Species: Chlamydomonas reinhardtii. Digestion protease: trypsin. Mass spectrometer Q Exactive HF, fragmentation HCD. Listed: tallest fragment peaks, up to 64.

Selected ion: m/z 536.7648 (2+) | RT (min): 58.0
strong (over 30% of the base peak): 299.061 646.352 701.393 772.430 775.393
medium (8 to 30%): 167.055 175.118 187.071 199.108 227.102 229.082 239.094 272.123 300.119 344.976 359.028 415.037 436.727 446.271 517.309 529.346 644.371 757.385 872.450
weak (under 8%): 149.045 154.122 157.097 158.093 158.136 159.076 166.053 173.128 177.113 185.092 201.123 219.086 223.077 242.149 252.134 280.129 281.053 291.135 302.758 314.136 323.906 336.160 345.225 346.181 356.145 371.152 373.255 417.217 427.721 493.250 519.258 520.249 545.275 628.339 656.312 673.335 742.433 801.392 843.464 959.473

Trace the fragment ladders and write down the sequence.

The precursor's neutral mass is 1071.515 Da, given m/z 536.7648 and charge 2+.

y series | from C-terminus | start H2O + H+ (19.018):
y1 175.118: +156.100 = R
y3 345.225: +170.107 = possibly A + V, or G + L/I
y4 446.271: +101.046 = T
y5 517.309: +71.038 = A
y6 646.352: +129.043 = E
y7 775.393: +129.041 = E
y8 872.450: +97.057 = P
y9 959.473: +87.023 = S
From the end of the y ladder to the whole peptide (MH+): 113.05 = A with the terminal +42.01

Sequence with mass gaps: (+42.01)-ASPEEAT[gap 170.107]R.

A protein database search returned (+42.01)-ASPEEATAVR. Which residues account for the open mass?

170.107: AV, 170.106 by calculation
Total: 1071.520 Da calculated, 1071.515 Da from the precursor.

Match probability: 0.99
Fragment ions: [(158.093, "y1-NH3"), (175.118, "y1"), (280.129, "b3-H2O"), (314.136, "int(SPE)"), (345.225, "y3"), (356.145, "int(PEE)"), (427.721, "y8-H2O++"), (436.727, "y8++"), (446.271, "y4"), (517.309, "y5"), (628.339, "y6-H2O"), (646.352, "y6"), (757.385, "y7-H2O"), (775.393, "y7"), (872.450, "y8"), (959.473, "y9")]